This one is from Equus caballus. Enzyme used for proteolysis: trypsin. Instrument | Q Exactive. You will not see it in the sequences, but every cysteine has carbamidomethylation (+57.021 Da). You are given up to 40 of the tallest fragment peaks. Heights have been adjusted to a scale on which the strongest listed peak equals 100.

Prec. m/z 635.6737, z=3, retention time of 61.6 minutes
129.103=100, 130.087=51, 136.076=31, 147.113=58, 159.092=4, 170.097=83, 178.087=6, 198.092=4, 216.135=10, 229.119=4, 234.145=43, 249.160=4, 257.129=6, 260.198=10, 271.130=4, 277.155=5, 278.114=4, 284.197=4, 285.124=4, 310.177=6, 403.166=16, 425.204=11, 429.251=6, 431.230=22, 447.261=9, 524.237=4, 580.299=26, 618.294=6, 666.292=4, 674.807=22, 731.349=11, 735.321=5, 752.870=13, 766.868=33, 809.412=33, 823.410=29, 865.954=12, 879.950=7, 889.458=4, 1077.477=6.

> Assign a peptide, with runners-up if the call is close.
YNWRDNLDRDIALLK, probability 0.99

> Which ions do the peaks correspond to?
y1-H2O 129.10
y1-NH3 130.09
imm Y 136.08
y1 147.11
imm W 159.09
y2 260.20
b2 278.11
b10-NH3 2+ 666.29
b10 2+ 674.81
b11 2+ 731.35
b5 735.32
b12 2+ 766.87
b13 2+ 823.41
b14 2+ 879.95
b8 1077.48

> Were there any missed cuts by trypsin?
It contains 2, located after R4 and R9.

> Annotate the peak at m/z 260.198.
m/z 260.198, ion y2, the last 2 residues (LK), charge 1+.

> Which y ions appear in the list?
y1 and y2.

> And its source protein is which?
Prothrombin (F2, F7BFJ1), residues 453 to 467.